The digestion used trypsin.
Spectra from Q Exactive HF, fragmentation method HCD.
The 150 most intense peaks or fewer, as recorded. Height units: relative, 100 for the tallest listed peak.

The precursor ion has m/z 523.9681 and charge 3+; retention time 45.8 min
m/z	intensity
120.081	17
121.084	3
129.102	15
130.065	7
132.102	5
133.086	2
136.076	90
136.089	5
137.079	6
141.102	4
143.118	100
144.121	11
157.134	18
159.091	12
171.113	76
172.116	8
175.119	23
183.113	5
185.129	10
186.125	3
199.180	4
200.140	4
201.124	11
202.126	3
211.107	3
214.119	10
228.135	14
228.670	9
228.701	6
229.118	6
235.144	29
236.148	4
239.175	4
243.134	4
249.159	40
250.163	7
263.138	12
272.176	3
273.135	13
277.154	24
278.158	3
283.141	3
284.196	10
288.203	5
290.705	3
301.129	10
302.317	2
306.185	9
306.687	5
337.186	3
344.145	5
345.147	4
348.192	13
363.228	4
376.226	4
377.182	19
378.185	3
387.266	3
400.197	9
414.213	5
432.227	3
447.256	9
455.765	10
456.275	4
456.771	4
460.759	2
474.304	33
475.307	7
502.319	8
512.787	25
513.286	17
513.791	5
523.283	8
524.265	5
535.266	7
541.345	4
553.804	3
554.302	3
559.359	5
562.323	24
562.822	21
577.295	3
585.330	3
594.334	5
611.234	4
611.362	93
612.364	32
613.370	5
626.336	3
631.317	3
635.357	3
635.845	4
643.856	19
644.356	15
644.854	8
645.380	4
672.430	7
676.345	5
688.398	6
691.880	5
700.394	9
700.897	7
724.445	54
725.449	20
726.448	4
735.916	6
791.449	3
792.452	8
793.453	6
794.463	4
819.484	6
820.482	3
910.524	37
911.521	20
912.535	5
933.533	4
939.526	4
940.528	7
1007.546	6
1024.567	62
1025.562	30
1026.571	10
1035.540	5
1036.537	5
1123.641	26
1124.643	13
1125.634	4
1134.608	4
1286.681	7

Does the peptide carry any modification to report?
None to report.

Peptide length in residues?
It contains 13 residues.

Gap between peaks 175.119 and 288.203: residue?
They sit 113.084 apart, and that matches leucine or isoleucine (L/I) (residue mass 113.084).

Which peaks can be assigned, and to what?
y1 +R (175.119); y2 +L (288.203); y3 +V (387.266); y4 +S (474.304); y5 +H (611.362); y5^2 (306.185); y6 +I (724.445); y7 +W (910.524); y7^2 (455.765); y8 +N (1024.567); y8^2 (512.787); y9 +V (1123.641); y9^2 (562.323); y10^2 +Y (643.856); y11^2 +L (700.394); y12^2 +A (735.916); b2 +VA (171.113); b3 +L (284.196); b4 +Y (447.256); y5-NH3 (594.334); y8-NH3 (1007.546); y9-NH3^2 (553.804); y11-NH3^2 (691.880); a2 (143.118); AL-CO internal (157.134); AL internal (185.129); VN-CO internal (186.125); VN internal (214.119); YV-CO internal (235.144); LY-CO internal (249.159); YV internal (263.138); NW-CO internal (273.135); LY internal (277.154); NW internal (301.129); ALY internal (348.192); LYV internal (376.226); YVN internal (377.182); VNW internal (400.197); NWI internal (414.213); imm(Y) (136.076); imm(W) (159.091); imm(Y) 13C (137.079); a2 13C (144.121); b2 13C (172.116); YV-CO internal 13C (236.148); LY-CO internal 13C (250.163); LY internal 13C (278.158); y5^2 13C (306.687); YVN internal 13C (378.185); y4 13C (475.307); y8^2 13C (513.286); y8^2 13C2 (513.791); y9-NH3^2 13C (554.302); y9^2 13C (562.822); y5 13C (612.364); y5 13C2 (613.370); y10^2 13C (644.356); y10^2 13C2 (644.854); y11^2 13C (700.897); y6 13C (725.449); y6 13C2 (726.448); y7 13C (911.521); y8 13C (1025.562); y8 13C2 (1026.571); y9 13C (1124.643)

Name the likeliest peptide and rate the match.
VALYVNWIHSVLR
Chance of being right: 99%

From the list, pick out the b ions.
b2, b3 and b4.

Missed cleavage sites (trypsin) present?
It has none.

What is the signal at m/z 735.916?
The peak at m/z 735.916 is y12^2: the last 12 residues (ALYVNWIHSVLR), charge 2+.

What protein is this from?
Proteinase 3 (PRTN3, A0A8D1FI46), residues 238 to 250; number of other genes with the same peptide: 1.